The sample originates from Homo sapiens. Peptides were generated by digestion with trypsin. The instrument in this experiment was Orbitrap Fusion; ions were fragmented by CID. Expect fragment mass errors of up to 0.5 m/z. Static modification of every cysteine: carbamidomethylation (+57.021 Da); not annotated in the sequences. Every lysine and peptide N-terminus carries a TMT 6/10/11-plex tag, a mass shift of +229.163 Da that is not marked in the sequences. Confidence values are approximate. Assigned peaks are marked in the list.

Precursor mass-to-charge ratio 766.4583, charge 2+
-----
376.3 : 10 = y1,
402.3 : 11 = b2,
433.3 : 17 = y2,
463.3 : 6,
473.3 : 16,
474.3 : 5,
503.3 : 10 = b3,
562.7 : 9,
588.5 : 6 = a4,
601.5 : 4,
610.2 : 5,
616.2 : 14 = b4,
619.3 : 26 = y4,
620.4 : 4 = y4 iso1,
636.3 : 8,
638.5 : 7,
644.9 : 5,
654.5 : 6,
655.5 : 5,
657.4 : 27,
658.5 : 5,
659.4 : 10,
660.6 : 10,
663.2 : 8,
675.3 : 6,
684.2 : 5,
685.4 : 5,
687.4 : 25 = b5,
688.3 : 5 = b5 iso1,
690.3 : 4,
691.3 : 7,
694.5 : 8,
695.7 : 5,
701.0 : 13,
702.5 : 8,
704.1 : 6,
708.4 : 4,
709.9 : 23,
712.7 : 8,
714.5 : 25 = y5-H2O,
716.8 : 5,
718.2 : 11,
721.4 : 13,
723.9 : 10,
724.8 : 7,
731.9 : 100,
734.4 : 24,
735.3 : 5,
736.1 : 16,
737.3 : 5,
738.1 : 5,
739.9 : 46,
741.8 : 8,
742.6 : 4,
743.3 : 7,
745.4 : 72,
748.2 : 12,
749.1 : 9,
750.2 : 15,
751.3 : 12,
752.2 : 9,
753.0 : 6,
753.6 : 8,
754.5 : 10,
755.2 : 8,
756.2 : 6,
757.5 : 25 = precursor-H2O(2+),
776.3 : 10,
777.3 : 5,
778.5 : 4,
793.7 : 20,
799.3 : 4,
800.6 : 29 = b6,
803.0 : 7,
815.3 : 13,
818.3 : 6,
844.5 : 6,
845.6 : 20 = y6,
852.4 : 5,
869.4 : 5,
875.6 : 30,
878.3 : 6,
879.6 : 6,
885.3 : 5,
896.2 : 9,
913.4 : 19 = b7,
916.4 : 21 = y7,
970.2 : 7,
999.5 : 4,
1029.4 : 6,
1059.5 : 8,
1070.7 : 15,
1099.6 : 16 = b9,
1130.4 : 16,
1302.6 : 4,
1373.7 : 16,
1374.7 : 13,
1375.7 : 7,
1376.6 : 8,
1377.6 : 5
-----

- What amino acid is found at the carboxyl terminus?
  Lysine, K.

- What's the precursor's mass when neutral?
  Multiplying (m/z − 1.00728) by 2 gives a neutral mass of 1530.902 Da.

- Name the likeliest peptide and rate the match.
  GDTIALLGEGK, probability 99%